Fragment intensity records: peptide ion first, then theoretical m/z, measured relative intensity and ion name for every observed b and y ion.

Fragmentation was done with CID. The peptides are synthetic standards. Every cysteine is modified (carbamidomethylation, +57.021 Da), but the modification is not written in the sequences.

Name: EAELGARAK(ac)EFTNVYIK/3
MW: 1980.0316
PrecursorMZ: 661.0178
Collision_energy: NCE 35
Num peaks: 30
260.197 2 y2
330.130 3 b3
423.260 5 y3
443.214 8 b4
484.762 6 b9++
500.235 1 b5
507.269 2 y8++
522.329 2 y4
549.283 4 b10++
571.272 1 b6
592.322 5 y9++
622.817 2 b11++
627.840 4 y10++
636.372 8 y5
673.341 1 b12++
705.891 21 y11++
727.373 1 b7
730.362 1 b13++
737.419 10 y6
741.409 19 y12++
769.920 100 y13++
779.897 5 b14++
798.410 5 b8
826.462 25 y14++
861.428 3 b15++
884.488 11 y7
890.983 16 y15++
917.970 7 b16++
926.502 3 y16++
1013.530 17 y8

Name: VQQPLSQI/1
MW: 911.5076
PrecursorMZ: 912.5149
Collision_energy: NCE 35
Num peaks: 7
347.193 3 y3
557.329 100 y5
566.330 9 b5
653.362 20 b6
685.388 28 y6
781.420 41 b7
813.446 1 y7

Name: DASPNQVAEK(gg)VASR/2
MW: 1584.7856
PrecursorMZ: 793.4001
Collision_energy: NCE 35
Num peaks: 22
262.151 5 y2
333.188 10 y3
432.257 9 y4
608.326 2 y10++
613.258 3 b6
656.852 100 y11++
674.394 11 y5
700.368 41 y12++
712.326 6 b7
735.887 5 y13++
783.363 1 b8
803.437 11 y6
874.474 38 y7
912.406 2 b9
973.543 15 y8
1101.601 6 y9
1154.544 2 b10
1215.644 2 y10
1253.612 4 b11
1312.697 4 y11
1324.649 3 b12
1411.681 1 b13

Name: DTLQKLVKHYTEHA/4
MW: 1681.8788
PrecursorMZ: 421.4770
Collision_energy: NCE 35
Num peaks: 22
217.082 5 b2
310.637 7 y5++
350.205 1 b6++
355.213 1 b9+++
356.156 2 y3
366.529 4 y9+++
379.167 7 y6++
399.740 4 b7++
409.228 4 y10+++
443.214 3 y7++
451.914 6 y11+++
457.204 4 y4
458.225 2 b4
489.609 100 y12+++
492.749 9 y8++
523.291 20 y13+++
532.317 16 b9++
549.291 6 y9++
613.338 5 y10++
620.267 3 y5
677.367 1 y11++
757.326 2 y6

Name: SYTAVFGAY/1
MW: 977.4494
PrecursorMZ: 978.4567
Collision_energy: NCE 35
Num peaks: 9
423.187 4 b4
457.208 9 y4
522.256 16 b5
556.277 6 y5
627.314 4 y6
669.324 21 b6
726.346 14 b7
728.361 6 y7
797.383 100 b8

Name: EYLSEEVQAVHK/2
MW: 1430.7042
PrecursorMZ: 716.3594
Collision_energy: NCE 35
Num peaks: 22
284.172 31 y2
293.113 23 b2
383.240 12 y3
406.197 8 b3
454.277 42 y4
470.248 4 y8++
513.764 27 y9++
570.306 69 y10++
582.336 50 y5
622.272 8 b5
651.838 15 y11++
681.404 46 y6
751.314 8 b6
810.447 62 y7
850.383 12 b7
939.489 46 y8
978.441 12 b8
1026.521 100 y9
1049.479 15 b9
1139.605 27 y10
1148.547 23 b10
1285.606 23 b11

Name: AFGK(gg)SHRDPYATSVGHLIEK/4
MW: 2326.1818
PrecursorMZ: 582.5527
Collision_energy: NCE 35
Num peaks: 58
219.113 3 b2
232.806 2 y6+++
276.155 3 y2
300.160 2 b7+++
320.195 5 y5++
338.502 1 b8+++
348.706 4 y6++
370.853 1 b9+++
371.685 1 b6++
389.239 6 y3
398.240 10 y7++
425.207 1 b10+++
438.907 6 y12+++
441.756 4 y8++
448.886 3 b11+++
449.736 4 b7++
477.249 2 y13+++
482.569 3 b12+++
492.280 5 y9++
502.324 9 y4
507.249 65 b8++
518.272 4 b4
527.798 1 y10++
529.283 13 y14+++
544.602 9 b14+++
555.776 10 b9++
563.609 23 b15+++
574.969 5 y15+++
603.980 6 y16+++
605.304 4 b5
609.330 12 y11++
637.307 7 b10++
639.382 5 y5
646.990 19 b17+++
657.856 47 y12++
672.826 8 b11++
684.685 9 b18+++
696.404 22 y6
703.699 100 y18+++
715.370 8 y13++
723.350 7 b12++
727.699 16 b19+++
742.363 5 b6
752.722 14 y19+++
766.866 11 b13++
793.420 3 y14++
795.472 9 y7
816.400 5 b14++
844.911 10 b15++
861.950 1 y15++
882.504 5 y8
898.464 1 b7
905.466 2 y16++
913.440 3 b16++
969.982 2 b17++
983.552 4 y9
1013.491 2 b8
1054.589 3 y10

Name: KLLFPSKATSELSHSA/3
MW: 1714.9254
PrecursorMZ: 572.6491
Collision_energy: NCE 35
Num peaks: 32
177.087 3 y2
242.186 5 b2
314.146 5 y3
355.270 6 b3
401.178 6 y4
416.196 2 y8++
443.281 7 b8++
451.714 2 y9++
493.805 3 b9++
502.339 27 b4
514.262 31 y5
515.762 7 y10++
537.321 28 b10++
559.278 2 y11++
599.392 17 b5
601.843 2 b11++
607.804 37 y12++
643.305 7 y6
658.385 4 b12++
681.338 40 y13++
686.424 7 b6
701.901 8 b13++
730.337 24 y7
737.880 35 y14++
770.430 29 b14++
794.422 100 y15++
813.946 10 b15++
814.519 18 b7
831.384 13 y8
885.556 4 b8
902.421 13 y9
1214.601 5 y12

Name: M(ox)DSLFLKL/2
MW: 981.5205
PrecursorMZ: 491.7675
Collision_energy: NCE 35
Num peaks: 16
260.197 100 y2
260.678 14 y4++
263.070 46 b2
350.102 14 b3
360.736 9 y6++
373.281 48 y3
418.250 11 y7++
426.220 70 b7++
463.186 29 b4
520.349 64 y4
610.254 36 b5
633.433 29 y5
720.465 55 y6
723.338 100 b6
835.492 11 y7
851.433 46 b7

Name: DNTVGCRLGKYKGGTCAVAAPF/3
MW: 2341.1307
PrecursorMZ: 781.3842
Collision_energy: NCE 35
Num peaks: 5
263.139 88 y2
685.350 12 y13++
969.470 62 b18++
1004.988 100 b19++
1006.514 50 y19++

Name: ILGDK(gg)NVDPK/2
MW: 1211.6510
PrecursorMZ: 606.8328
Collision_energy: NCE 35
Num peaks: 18
227.175 8 b2
244.166 62 y2
284.197 1 b3
359.193 7 y3
399.224 4 b4
458.261 2 y4
465.238 1 y7++
493.749 33 y8++
550.291 25 y9++
572.304 5 y5
641.362 3 b5
755.405 2 b6
814.442 8 y6
854.473 11 b7
929.469 3 y7
969.500 100 b8
986.490 37 y8
1099.574 1 y9

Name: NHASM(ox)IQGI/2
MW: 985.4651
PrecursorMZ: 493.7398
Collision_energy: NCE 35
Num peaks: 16
189.123 40 y2
252.109 3 b2
317.182 23 y3
323.146 2 b3
335.652 10 b6++
399.682 57 b7++
410.178 4 b4
428.193 50 b8++
430.266 10 y4
436.718 2 y8++
557.214 24 b5
577.301 2 y5
670.298 55 b6
735.371 3 y7
798.356 100 b7
855.378 20 b8

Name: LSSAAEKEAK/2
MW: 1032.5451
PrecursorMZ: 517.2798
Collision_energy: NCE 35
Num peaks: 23
147.113 4 y1
201.123 11 b2
218.150 46 y2
302.669 5 y5++
338.187 7 y6++
347.193 11 y3
359.193 4 b4
373.706 7 y7++
408.709 25 b8++
417.222 98 y8++
430.230 12 b5
444.227 12 b9++
460.738 96 y9++
475.287 41 y4
559.272 16 b6
604.330 30 y5
675.367 30 y6
687.367 18 b7
746.404 14 y7
816.410 100 b8
833.436 48 y8
887.447 20 b9
920.468 9 y9

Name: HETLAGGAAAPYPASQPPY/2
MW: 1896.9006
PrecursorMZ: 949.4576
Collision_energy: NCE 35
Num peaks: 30
279.134 7 y2
376.187 76 y3
481.241 2 b4
504.245 2 y4
552.278 6 b5
591.277 3 y5
609.299 2 b6
654.323 2 b14++
662.314 1 y6
666.321 3 b7
737.358 9 b8
759.367 46 y7
761.868 9 b16++
808.395 32 b9
810.394 16 b17++
858.921 18 b18++
879.432 87 b10
922.430 7 y8
976.485 3 b11
1019.483 76 y9
1090.520 30 y10
1139.548 52 b12
1161.557 7 y11
1232.595 2 y12
1289.616 1 y13
1307.638 9 b14
1346.638 6 y14
1394.670 7 b15
1417.675 4 y15
1522.729 100 b16